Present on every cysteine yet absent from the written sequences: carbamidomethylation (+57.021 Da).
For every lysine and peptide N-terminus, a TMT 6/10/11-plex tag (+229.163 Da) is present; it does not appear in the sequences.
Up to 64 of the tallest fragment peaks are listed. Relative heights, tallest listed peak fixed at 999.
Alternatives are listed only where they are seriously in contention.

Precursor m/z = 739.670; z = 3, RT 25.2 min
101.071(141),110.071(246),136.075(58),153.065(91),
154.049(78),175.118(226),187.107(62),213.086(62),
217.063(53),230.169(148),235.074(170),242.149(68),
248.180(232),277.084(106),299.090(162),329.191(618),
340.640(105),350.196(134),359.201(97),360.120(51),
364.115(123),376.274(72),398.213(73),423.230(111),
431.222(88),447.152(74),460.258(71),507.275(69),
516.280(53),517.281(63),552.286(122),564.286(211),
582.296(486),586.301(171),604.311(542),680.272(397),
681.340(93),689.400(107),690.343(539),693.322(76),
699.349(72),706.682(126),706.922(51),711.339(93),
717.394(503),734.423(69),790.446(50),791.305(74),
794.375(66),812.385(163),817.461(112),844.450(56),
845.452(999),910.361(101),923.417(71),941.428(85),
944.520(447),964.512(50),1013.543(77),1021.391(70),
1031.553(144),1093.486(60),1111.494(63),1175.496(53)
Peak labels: 175.12 is y1, 329.19 is y3, 680.27 is y6, 340.64 is y6++, 910.36 is y8, 460.26 is b2, 517.28 is b3, 604.31 is b4, 717.39 is b5, 845.45 is b6, 944.52 is b7, 1031.55 is b8, 398.21 is y4-H3PO4, 582.30 is y6-H3PO4, 711.34 is y7-H3PO4, 791.31 is y7-H2O, 812.39 is y8-H3PO4, 941.43 is y9-H3PO4, 1021.39 is y9-H2O, 1175.50 is y11-H3PO4, 586.30 is b4-H2O, 1013.54 is b8-H2O, 689.40 is a5, 817.46 is a6, 187.11 is int(VS), 217.06 is int(SM[Oxidation]-H2O), 235.07 is int(SM[Oxidation]), 242.15 is int(LQ), 277.08 is int(M[Oxidation]E), 364.12 is int(SM[Oxidation]E), 101.07 is imm Q, 230.17 is cleaved tag
Hits:
  TEGSLQVSM[Oxidation]ETEPSS[Phospho]PGR: 98%
Modifications: oxidation on M9 and phosphorylation on S15 | Explained intensity: 66% | Cleavages seen: 11 of 17 | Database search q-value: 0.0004 | Species: Danio rerio

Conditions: The material is from Danio rerio. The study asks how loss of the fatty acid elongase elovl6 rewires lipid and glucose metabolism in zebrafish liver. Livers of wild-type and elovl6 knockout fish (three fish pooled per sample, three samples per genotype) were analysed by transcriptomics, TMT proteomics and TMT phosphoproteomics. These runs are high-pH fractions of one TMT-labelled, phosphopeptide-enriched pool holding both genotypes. Conditions of this sample: material: liver; extract: IMAC phosphopeptide enrichment; tmt mix: wild type and elovl6 knockout livers. Digested with trypsin. Spectra from Q Exactive Plus, fragmentation method HCD.